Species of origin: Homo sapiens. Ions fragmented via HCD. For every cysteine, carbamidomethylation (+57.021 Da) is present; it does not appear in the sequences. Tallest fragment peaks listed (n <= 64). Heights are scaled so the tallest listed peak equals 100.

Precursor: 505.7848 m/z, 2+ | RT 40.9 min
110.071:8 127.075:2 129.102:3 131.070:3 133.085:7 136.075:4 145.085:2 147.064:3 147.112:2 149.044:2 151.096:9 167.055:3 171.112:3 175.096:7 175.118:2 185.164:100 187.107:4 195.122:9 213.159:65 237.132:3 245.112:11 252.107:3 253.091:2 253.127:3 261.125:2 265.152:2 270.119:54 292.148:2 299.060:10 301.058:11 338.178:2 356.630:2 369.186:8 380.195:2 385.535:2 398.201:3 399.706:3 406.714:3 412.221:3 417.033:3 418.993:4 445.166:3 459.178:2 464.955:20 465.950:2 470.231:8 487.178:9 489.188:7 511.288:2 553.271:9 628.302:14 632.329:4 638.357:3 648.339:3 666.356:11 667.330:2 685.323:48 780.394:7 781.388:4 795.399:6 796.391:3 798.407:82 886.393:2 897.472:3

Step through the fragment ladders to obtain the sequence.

The precursor at m/z 505.7848 with charge 2+ has a neutral mass of 1009.555 Da.

y-ion ladder, read starting at the C-terminus, from H2O plus a proton (19.018):
y2 270.119: +251.101 = a gap that may be H + N (this step gives no order)
y3 369.186: +99.067 = V
y4 470.231: +101.045 = T
y6 628.302: +158.071 = a gap that may be A + S, or G + T (this step gives no order)
y7 685.323: +57.021 = G
y8 798.407: +113.084 = L/I
y9 897.472: +99.065 = V
How far from the last y ion to MH+? 113.09 = L/I

What the steps support is LVLG{158.071}TV{251.101}; they leave the rest open. Leu and Ile weigh the same, so both are written L.

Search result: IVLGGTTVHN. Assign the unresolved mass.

The gap of 158.071 is GT, calculated 158.069.
The gap of 251.101 is HN, calculated 251.102.
Peptide mass: 1009.556 Da (calculated).

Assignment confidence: very strong
Peak annotations:
110.071 immonium H
171.112 int(LG)
185.164 a2
213.159 b2
237.132 int(VH)
252.107 y2-H2O
253.091 y2-NH3
270.119 y2
338.178 int(TVH)
369.186 y3
399.706 y8(2+)
470.231 y4
553.271 y5-H2O
628.302 y6
685.323 y7
780.394 y8-H2O
781.388 y8-NH3
798.407 y8
897.472 y9